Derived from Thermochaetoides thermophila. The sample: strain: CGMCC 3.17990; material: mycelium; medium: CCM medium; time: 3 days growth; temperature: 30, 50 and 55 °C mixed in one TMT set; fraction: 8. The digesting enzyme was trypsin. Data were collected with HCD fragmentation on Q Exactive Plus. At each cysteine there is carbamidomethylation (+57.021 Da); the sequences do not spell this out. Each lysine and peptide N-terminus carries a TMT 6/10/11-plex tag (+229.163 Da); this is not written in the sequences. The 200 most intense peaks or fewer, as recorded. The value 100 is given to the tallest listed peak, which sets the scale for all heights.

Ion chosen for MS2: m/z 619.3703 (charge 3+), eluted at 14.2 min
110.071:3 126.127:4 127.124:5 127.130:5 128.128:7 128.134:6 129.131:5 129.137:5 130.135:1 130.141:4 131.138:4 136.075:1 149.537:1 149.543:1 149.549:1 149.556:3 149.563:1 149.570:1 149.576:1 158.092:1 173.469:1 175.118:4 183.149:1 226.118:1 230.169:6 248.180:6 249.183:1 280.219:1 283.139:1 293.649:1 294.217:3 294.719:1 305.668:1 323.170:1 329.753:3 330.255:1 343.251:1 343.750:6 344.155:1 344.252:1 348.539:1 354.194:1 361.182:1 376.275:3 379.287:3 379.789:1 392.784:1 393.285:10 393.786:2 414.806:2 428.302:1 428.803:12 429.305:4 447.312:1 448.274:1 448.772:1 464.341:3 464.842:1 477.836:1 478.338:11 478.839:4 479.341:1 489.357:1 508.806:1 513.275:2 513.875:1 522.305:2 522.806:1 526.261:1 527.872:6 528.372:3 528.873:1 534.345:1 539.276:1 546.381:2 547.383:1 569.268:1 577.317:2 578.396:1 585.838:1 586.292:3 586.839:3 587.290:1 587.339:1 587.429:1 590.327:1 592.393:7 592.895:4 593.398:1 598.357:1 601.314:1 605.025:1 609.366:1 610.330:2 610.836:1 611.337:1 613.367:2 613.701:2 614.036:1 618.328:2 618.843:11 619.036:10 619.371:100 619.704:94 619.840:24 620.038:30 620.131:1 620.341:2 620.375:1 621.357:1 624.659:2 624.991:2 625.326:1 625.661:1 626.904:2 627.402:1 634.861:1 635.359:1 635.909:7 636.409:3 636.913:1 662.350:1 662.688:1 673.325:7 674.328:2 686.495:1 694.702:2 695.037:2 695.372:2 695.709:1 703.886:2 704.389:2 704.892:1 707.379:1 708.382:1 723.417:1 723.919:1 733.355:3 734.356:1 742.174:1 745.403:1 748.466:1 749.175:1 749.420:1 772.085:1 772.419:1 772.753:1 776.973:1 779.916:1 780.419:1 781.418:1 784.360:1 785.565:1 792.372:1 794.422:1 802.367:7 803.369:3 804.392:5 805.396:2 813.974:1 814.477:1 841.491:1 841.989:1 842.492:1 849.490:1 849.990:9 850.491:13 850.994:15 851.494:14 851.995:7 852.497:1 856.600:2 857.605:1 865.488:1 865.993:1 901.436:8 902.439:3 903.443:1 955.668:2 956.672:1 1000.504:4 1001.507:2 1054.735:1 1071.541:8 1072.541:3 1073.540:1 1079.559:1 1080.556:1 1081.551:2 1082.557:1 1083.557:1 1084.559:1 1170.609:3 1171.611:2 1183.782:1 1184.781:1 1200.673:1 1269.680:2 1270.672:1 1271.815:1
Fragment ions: 175.118 y1, 361.182 y3, 586.292 y5, 293.649 y5^2+, 673.325 y6, 802.367 y7, 901.436 y8, 1000.504 y9, 1071.541 y10, 1170.609 y11, 1269.680 y12, 587.429 b1, 294.217 b1^2+, 686.495 b2, 343.750 b2^2+, 785.565 b3, 393.285 b3^2+, 856.600 b4, 428.803 b4^2+, 955.668 b5, 478.338 b5^2+, 1054.735 b6, 527.872 b6^2+, 1183.782 b7, 592.393 b7^2+, 635.909 b8^2+, 748.466 b10^2+, 776.973 b11^2+, 841.491 b12^2+, 158.092 y1-NH3, 344.155 y3-NH3, 569.268 y5-NH3, 784.360 y7-H2O, 626.904 b8-H2O^2+, 613.367 parent-H2O^3+, 619.371 parent^3+, 226.118 int. PQ, 283.139 int. PQG, 230.169 tag ion, 126.127 reporter ion, 127.124 reporter ion, 127.130 reporter ion, 128.128 reporter ion, 128.134 reporter ion, 129.131 reporter ion, 129.137 reporter ion, 130.135 reporter ion, 130.141 reporter ion, 131.138 reporter ion, 294.719 b1^2+ M+1, 344.252 b2^2+ M+1, 393.786 b3^2+ M+1, 429.305 b4^2+ M+1, 478.839 b5^2+ M+1, 479.341 b5^2+ M+2, 528.372 b6^2+ M+1, 528.873 b6^2+ M+2, 587.290 y5 M+1, 592.895 b7^2+ M+1, 593.398 b7^2+ M+2, 613.701 parent-H2O^3+ M+1, 614.036 parent-H2O^3+ M+2, 619.704 parent^3+ M+1, 620.038 parent^3+ M+2, 620.375 parent^3+ M+3, 627.402 b8-H2O^2+ M+1, 636.409 b8^2+ M+1, 636.913 b8^2+ M+2, 674.328 y6 M+1, 803.369 y7 M+1, 841.989 b12^2+ M+1, 842.492 b12^2+ M+2, 857.605 b4 M+1, 902.439 y8 M+1, 903.443 y8 M+2, 956.672 b5 M+1, 1001.507 y9 M+1, 1072.541 y10 M+1, 1073.540 y10 M+2, 1171.611 y11 M+1, 1184.781 b7 M+1, 1270.672 y12 M+1
Peptide: KVVAVVESPQGER
Match confidence: firm
Monoisotopic mass: 1855.0933 Da
Explained intensity: 66%
Bond coverage: 11 of 12
Taxon: Chaetomium thermophilum
Neutral mass: 1855.089 Da
Order taken from the database: P9-Q10